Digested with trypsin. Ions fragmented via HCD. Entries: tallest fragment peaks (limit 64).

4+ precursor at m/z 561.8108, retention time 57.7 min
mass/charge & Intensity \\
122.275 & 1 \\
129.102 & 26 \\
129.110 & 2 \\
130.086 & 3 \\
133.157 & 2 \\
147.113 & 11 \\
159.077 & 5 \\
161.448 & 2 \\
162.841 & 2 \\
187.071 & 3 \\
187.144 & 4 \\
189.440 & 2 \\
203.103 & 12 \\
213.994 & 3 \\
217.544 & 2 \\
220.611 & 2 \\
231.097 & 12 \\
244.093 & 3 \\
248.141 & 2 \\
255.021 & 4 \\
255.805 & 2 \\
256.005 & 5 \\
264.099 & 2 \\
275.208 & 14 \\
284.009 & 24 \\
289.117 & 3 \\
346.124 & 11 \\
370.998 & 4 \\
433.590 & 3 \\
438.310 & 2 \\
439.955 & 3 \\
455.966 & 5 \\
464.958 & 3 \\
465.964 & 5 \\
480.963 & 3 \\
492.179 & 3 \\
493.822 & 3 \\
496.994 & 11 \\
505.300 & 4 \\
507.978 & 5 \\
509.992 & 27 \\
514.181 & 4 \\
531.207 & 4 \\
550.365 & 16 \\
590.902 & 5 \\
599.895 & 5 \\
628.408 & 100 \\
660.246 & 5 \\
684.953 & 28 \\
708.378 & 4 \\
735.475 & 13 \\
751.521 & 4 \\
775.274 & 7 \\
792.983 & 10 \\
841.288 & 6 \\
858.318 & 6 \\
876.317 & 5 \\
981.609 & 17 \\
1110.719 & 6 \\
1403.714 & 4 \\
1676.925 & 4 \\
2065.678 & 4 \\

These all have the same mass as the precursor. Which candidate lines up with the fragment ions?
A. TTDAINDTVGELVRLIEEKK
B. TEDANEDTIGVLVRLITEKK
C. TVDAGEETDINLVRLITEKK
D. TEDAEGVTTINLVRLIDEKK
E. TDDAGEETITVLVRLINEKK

TEDANEDTIGVLVRLITEKK, option B. Per candidate, the matched b and y ions number 4 for A, 16 for B, 5 for C, 4 for D and 2 for E.

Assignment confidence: secure
Annotation: {"y11(2+)": 628.408, "y12(2+)": 684.953, "y1-H2O": 129.102, "y9(2+)": 550.365, "y2": 275.208, "y13(2+)": 735.475, "b2": 231.097, "a2": 203.103, "y1": 147.113, "b3": 346.124, "y14(2+)": 792.983, "b7": 775.274, "b8-H2O": 858.318, "y10(2+)": 599.895, "b8": 876.317, "b6": 660.246, "internal DA-CO": 159.077, "b5-NH3": 514.181, "b5": 531.207, "y4": 505.300, "y1-NH3": 130.086, "y8(2+)": 493.822, "internal NE": 244.093, "internal DA": 187.071}